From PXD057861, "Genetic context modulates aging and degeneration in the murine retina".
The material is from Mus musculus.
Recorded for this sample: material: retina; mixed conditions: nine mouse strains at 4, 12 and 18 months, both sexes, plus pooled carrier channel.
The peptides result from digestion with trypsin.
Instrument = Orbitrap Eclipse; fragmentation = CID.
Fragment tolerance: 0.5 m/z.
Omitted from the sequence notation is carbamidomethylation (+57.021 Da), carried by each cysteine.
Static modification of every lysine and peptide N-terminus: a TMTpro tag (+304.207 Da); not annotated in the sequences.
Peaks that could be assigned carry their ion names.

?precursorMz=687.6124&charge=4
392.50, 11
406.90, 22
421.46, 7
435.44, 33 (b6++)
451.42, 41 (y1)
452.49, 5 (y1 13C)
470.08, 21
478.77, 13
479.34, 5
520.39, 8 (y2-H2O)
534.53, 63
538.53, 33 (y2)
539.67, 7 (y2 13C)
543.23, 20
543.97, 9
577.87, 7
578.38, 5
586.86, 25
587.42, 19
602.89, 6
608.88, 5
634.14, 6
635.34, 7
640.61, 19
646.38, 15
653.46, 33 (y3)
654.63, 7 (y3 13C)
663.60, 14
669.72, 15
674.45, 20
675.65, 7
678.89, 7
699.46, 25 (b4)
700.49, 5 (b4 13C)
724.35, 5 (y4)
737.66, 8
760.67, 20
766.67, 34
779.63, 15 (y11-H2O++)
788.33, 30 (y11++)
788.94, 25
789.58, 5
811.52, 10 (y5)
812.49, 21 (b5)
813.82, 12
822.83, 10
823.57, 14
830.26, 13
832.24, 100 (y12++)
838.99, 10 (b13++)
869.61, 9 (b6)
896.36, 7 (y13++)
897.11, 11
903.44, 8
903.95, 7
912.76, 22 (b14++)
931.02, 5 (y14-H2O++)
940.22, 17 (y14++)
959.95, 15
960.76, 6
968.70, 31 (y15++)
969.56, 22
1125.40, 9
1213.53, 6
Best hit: SPPLLGSESPYEDFLSADSK
Conf.: 99%
Monoisotopic mass: 2746.4198 Da | Error: +0.2 ppm | Matched intensity: 46% | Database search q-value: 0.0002 | Measured neutral mass: 2746.420 Da